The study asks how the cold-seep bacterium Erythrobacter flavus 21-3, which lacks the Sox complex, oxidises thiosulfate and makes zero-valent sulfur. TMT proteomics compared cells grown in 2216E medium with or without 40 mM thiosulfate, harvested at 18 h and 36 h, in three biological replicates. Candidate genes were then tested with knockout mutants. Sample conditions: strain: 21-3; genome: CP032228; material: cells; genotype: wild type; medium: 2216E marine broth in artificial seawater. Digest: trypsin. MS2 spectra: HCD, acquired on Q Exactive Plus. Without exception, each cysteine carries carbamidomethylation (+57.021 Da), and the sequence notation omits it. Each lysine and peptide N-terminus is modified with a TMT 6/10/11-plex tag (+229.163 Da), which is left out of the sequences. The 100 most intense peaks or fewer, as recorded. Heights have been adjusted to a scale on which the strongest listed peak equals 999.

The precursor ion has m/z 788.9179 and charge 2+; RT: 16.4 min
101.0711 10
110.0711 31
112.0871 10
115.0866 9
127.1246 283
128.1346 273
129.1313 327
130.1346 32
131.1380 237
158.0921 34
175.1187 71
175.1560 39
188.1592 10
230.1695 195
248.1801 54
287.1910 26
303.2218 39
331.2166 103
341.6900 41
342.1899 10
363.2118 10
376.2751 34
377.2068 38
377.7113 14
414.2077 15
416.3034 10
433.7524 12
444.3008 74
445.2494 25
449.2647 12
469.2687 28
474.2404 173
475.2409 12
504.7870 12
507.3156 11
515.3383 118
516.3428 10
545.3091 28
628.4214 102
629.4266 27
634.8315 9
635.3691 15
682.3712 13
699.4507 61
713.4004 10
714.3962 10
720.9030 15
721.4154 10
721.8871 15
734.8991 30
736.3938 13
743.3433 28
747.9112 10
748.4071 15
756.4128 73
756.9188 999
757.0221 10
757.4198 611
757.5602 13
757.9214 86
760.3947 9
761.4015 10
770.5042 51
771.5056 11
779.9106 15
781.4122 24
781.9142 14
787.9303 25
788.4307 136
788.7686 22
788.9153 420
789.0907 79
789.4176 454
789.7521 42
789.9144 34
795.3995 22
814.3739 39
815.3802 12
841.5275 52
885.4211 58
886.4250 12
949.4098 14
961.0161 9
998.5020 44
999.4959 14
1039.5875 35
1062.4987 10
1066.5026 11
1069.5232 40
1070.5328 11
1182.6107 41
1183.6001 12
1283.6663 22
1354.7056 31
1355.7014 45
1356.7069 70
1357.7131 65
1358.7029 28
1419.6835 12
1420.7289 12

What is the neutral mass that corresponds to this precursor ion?
1575.821 Da, where the mass equals 2 times (m/z − 1.00728).

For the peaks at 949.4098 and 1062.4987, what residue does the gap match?
The distance between the peaks is 113.0889, which fits the residue mass of leucine or isoleucine (L/I), 113.0841.

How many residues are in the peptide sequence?
The peptide has 13 residues.

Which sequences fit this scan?
TLALAAAM[Oxidation]DNQGR
Estimated probability: 99%
Other possibilities: nothing close

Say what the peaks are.
mz,ion
101.0711,imm. Q
112.0871,imm. R-NH3
127.1246,tag reporter
128.1346,tag reporter
129.1313,tag reporter
130.1346,tag reporter
131.1380,tag reporter
158.0921,y(1)-NH3+
175.1187,y(1)+
230.1695,cleaved tag
303.2218,a(1)+
331.2166,b(1)+
342.1899,y(3)-H2O+
416.3034,a(2)+
444.3008,b(2)+
474.2404,y(4)+
475.2409,y(4)+ 13C
515.3383,b(3)+
516.3428,b(3)+ 13C
628.4214,b(4)+
629.4266,b(4)+ 13C
699.4507,b(5)+
743.3433,y(7)-CH4SO+
756.9188,p-CH4SO++
757.4198,p-CH4SO++ 13C
757.9214,p-CH4SO++ 13C2
779.9106,p-H2O++
788.9153,p++
789.4176,p++ 13C
789.9144,p++ 13C2
814.3739,y(8)-CH4SO+
815.3802,y(8)-CH4SO+ 13C
841.5275,b(7)+
885.4211,y(9)-CH4SO+
886.4250,y(9)-CH4SO+ 13C
949.4098,y(9)+
998.5020,y(10)-CH4SO+
1062.4987,y(10)+

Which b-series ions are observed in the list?
b1, b2, b3, b4, b5 and b7.

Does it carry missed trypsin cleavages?
No, none.

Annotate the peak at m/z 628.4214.
The ion observed at m/z 628.4214 is b(4)+. It represents the first 4 residues (TLAL), charge 1+.

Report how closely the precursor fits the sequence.
theoretical_mz=788.9194; error=-1.9 ppm.